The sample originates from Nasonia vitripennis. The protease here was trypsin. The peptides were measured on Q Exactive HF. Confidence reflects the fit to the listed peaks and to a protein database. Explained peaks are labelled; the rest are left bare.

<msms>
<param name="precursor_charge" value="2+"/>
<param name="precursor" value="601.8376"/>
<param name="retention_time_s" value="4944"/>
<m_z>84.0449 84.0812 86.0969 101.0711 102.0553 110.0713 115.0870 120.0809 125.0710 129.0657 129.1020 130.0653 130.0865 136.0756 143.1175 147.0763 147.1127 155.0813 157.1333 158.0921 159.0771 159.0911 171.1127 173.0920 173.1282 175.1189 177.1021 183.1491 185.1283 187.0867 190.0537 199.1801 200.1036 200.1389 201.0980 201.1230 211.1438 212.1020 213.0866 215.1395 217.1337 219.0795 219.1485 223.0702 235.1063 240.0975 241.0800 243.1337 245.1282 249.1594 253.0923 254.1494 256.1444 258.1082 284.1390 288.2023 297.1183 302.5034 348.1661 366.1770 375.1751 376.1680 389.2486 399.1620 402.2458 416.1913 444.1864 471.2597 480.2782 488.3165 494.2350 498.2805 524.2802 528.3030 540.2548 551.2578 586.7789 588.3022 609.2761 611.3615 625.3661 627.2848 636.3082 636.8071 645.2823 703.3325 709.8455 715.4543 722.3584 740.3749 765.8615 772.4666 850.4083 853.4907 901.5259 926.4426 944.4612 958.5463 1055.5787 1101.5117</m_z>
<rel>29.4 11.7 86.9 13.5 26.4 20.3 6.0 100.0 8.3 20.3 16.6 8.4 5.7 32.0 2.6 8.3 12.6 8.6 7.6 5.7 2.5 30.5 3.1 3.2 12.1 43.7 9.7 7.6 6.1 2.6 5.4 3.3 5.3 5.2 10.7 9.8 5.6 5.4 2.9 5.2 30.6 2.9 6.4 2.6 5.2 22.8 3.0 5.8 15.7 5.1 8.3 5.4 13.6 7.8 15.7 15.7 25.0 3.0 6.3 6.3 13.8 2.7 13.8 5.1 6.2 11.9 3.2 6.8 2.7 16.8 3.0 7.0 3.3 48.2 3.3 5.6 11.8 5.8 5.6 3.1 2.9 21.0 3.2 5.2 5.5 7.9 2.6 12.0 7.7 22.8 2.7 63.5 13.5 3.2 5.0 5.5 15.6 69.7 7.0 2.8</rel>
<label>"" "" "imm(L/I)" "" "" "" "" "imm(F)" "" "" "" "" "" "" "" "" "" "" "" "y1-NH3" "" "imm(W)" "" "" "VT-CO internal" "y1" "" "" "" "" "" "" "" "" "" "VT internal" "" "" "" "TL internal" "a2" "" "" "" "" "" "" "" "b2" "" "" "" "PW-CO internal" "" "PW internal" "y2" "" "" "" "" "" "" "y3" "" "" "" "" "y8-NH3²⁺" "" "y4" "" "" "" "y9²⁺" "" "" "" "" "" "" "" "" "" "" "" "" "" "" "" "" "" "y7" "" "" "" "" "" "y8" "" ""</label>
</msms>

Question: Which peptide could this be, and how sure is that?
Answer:
- FPWGNLVTLR, probability 99%

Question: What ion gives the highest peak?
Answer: The annotation at m/z 120.0809 is imm(F), which stands for the immonium ion of phenylalanine.

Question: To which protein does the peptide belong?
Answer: Fork-head domain-containing protein (A0A7M7T6Q7), residues 1007 to 1016.